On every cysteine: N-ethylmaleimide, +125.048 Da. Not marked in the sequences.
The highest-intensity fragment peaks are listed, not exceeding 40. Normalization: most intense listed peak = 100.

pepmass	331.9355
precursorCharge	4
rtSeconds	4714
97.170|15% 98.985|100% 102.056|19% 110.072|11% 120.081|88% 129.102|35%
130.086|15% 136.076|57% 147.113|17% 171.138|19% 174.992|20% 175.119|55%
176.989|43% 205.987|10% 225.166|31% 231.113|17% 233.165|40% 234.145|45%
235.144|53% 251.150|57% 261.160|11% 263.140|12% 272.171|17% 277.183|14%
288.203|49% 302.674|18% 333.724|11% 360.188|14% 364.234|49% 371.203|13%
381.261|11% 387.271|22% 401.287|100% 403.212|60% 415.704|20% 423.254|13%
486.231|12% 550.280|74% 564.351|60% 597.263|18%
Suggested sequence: LHLIEDVRDSK [0.99]
Mods: none
Mass error: -1.3 ppm
Share of listed intensity explained: 22%
Bonds covered: 6 of 10
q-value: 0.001
Source protein: Presequence protease, mitochondrial (CG3107, Q9V9E3)
Neutral mass: 1323.713 Da
Stretches of unproven order: L1-H2, I4-E5, V7-D9
Peak annotations:
- 102.056: immonium E
- 110.072: immonium H
- 129.102: y_1-H2O
- 130.086: y_1-NH3
- 147.113: y_1
- 234.145: y_2
- 251.150: b_2
- 302.674: y_5^2
- 360.188: y_6^2
- 364.234: b_3
- 415.704: y_7-H2O^2

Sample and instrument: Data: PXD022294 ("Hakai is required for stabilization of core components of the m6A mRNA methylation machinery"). The sample under study is from Drosophila melanogaster. Sample details: strain: S2R+; material: cells; genotype: control knockdown (lacZ dsRNA). Digest: trypsin. Instrument and fragmentation method: Q Exactive Plus, HCD.